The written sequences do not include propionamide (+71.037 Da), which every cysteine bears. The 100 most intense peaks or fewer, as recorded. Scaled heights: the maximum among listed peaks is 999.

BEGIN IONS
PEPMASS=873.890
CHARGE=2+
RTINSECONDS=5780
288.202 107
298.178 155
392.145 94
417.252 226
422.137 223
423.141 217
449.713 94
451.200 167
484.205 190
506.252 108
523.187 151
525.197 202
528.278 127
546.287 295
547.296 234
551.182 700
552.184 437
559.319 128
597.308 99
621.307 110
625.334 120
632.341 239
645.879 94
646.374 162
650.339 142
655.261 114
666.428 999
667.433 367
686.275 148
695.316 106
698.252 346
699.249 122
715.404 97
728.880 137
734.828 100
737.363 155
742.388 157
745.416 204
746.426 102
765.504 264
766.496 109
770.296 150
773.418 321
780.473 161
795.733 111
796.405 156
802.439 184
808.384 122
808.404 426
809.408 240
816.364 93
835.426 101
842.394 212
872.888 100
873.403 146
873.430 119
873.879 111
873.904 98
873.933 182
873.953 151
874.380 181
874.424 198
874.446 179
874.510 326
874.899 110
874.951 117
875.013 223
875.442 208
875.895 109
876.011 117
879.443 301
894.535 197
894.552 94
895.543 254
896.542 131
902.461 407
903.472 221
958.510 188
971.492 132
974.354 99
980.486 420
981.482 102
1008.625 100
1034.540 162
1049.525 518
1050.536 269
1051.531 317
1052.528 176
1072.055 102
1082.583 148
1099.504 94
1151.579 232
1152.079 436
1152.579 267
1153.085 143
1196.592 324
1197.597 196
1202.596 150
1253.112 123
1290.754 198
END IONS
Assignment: [+27.9949]-FMDEFFEQVEEIR
Reliability: probable
PTMs: formylation on the N-terminus | Chemical formula: C79H111N17O26S | Intensity explained: 29% | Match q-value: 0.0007
Peak identities:
- b4, 551.182
- y8, 1049.525
- b4 M+1, 552.184
- y7, 902.461
- b5, 698.252
- y9, 1196.592
- y6, 773.418
- y8 M+2, 1051.531
- y4, 546.287
- y8 M+1, 1050.536
- y3, 417.252
- b3, 422.137
- y7 M+1, 903.472
- y9 M+1, 1197.597
- y8 M+3, 1052.528
- a4, 523.187
- y4-H2O, 528.278
- b5 M+1, 699.249
- y2, 288.202
- b7, 974.354
- internal DEF, 392.145

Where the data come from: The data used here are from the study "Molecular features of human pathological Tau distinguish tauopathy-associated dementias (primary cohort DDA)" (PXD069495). Sample source (organism): Homo sapiens. Proteolytic enzyme: trypsin. Instrument = timsTOF Pro.